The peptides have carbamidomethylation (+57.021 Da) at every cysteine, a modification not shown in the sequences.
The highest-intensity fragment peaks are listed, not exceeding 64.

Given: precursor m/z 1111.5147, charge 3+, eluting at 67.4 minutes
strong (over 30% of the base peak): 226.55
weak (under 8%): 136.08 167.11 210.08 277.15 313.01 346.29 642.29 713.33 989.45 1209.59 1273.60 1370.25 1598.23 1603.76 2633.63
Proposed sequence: YLEKPVATYAMYGDGASNQGQVFEAYNM(ox)AK
Match confidence: 60%
Lower-ranked matches: none
Precursor neutral mass: 3331.522 Da
Fragment matches: 136.08 is Imm-Y; 277.15 is b(2); 642.29 is y(5); 713.33 is y(6); 989.45 is y(8); 1209.59 is y(11)-CH4SO; 1273.60 is y(11)

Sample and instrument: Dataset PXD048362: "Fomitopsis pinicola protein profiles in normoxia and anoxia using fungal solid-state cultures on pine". Material from Fomitopsis pinicola was analysed. Cleavage enzyme: trypsin. Instrument for these spectra: Orbitrap Exploris 480.